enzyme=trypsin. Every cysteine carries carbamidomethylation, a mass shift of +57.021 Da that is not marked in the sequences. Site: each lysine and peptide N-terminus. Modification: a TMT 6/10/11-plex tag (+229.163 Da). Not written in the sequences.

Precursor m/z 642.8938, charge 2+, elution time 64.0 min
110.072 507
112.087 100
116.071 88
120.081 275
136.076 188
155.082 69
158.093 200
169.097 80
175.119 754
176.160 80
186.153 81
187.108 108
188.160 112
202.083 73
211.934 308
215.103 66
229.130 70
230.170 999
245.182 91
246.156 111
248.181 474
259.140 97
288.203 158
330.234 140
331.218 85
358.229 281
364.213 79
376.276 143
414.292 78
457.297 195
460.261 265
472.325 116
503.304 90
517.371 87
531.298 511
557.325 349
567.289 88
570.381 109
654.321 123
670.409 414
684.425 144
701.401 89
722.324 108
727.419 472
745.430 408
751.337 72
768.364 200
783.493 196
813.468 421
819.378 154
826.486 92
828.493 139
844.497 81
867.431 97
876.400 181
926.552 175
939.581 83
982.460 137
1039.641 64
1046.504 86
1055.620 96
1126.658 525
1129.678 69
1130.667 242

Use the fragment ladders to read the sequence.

The precursor ion (m/z 642.8938, charge 2+) has a neutral mass of 1283.773 Da.

Stepping through the y ions from the C-terminus, beginning from water plus a proton (19.018):
y1 175.119: +156.101 = R
y2 246.156: +71.037 = A
y4 472.325: +226.169 = perhaps L/I + L/I
y 828.493: +356.168 = an unread stretch
Interval from the last y ion to the full peptide (MH+): 456.29 = a gap consistent with A + R, or L/I + N, or Q + V, after taking off the terminal +229.16

Take a proton (1.007) as the start and read the b series from the N-terminus:
b1 358.229: +357.222 = Q with the terminal +229.16
b2 457.297: +99.068 = V
b3 570.381: +113.084 = L/I
b4 684.425: +114.044 = N
b5 813.468: +129.043 = E
b6 926.552: +113.084 = L/I
b7 1039.641: +113.089 = L/I
From the last b ion up to MH+ less water: 227.13 = a gap consistent with A + R, or L/I + N, or Q + V

Match = QVLNELLAR, mass (calc.) = 1283.776 Da. These steps cannot tell L from I.

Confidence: 0.99
Interpreted peaks: 175.119 y1 | 246.156 y2 | 472.325 y4 | 828.493 y7 | 358.229 b1 | 457.297 b2 | 570.381 b3 | 684.425 b4 | 813.468 b5 | 926.552 b6 | 1039.641 b7 | 158.093 y1-NH3 | 229.130 y2-NH3 | 330.234 a1 | 112.087 immonium R-NH3 | 230.170 tag ion
Likely also present: AGAAGILVGIGPGAACTSR [z=3] - 557.325 b5 | 670.409 b6 | 722.324 y7 | 783.493 b7 | 819.378 y8 | 876.400 y9 | 939.581 b9 | 1046.504 y11